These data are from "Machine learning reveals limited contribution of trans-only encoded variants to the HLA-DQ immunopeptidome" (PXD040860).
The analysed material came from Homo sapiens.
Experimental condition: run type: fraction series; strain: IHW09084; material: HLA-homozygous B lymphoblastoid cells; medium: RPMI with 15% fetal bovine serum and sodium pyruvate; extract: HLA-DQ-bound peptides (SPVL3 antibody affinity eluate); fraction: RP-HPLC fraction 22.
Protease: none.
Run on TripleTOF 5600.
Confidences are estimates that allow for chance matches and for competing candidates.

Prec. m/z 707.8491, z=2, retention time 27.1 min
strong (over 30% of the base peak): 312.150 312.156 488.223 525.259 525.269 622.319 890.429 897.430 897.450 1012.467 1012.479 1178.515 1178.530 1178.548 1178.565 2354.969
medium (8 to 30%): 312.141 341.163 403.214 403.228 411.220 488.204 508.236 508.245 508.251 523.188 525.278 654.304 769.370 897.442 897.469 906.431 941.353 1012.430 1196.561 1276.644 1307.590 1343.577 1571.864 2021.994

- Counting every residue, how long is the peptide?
  Number of residues: 13.

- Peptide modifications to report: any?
  No modification to report.

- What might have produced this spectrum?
  1. PVDVNPFQDPSVT	very high, 99%

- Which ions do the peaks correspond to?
  b3 (312.156) | y4 (403.214) | b4 (411.220) | b5-NH3 (508.236) | b5 (525.269) | b6 (622.319) | y8 (890.429) | b8 (897.450) | b9 (1012.479) | b11-H2O (1178.548) | b11 (1196.561)

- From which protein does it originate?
  Secretory carrier-associated membrane protein 2 (SCAMP2, O15127), residues 12 to 24.

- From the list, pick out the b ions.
  b3, b4, b5, b6, b8, b9 and b11.

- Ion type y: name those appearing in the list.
  y4 and y8.